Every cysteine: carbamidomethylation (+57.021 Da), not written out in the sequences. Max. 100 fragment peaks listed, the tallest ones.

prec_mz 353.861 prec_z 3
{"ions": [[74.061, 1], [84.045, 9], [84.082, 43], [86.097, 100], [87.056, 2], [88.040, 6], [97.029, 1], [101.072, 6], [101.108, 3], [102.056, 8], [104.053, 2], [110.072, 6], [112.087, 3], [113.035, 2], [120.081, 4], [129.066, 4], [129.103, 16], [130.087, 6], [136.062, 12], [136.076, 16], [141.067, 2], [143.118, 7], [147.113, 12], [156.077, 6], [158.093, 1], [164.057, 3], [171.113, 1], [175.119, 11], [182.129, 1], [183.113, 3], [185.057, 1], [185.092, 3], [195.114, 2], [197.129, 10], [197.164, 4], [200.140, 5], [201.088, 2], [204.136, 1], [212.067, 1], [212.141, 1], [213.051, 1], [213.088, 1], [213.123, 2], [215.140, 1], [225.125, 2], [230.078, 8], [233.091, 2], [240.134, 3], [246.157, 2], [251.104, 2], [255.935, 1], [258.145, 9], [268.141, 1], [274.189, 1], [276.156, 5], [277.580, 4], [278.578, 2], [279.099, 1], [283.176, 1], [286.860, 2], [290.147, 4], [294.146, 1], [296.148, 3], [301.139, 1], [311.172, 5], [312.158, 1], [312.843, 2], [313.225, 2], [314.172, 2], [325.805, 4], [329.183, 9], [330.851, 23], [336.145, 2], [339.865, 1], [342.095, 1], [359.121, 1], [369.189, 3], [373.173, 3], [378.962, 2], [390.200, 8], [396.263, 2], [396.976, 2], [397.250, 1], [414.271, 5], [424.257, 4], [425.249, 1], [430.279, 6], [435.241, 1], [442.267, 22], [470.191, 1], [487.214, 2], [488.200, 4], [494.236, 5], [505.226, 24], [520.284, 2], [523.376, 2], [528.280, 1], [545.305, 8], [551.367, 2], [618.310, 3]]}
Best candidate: KAELLDNEK
Estimated confidence: very strong
PTMs: none; Chemical formula: C45H78N12O17; Bond coverage: 7 of 8; From protein: Calcyclin-binding protein (CACYBP, Q9HB71); Measured neutral mass: 1058.561 Da; Residues whose order the peaks leave open: K1-A2
Annotation: 74.061 y1++ | 84.045 imm E-H2O | 84.082 imm K-NH3 | 86.097 imm L/I | 87.056 imm N | 88.040 imm D | 101.108 a1 | 102.056 imm E | 129.103 y1-H2O | 130.087 y1-NH3 | 147.113 y1 | 182.129 b2-H2O | 183.113 b2-NH3 | 200.140 b2 | 201.088 internal AE | 213.123 b4-NH3++ | 230.078 internal DN | 258.145 y2-H2O | 276.156 y2 | 311.172 b3-H2O | 312.158 b3-NH3 | 314.172 internal AEL | 329.183 b3 | 359.121 internal DNE | 373.173 y3-NH3 | 390.200 y3 | 414.271 a4 | 424.257 b4-H2O | 442.267 b4 | 487.214 y4-H2O | 488.200 y4-NH3 | 505.226 y4 | 618.310 y5

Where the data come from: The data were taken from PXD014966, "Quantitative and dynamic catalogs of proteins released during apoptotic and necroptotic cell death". Sampled organism(s): Homo sapiens. Sample conditions: time: 7 h; method: label-free. Peptides were produced with trypsin as the protease. Fragmentation | HCD.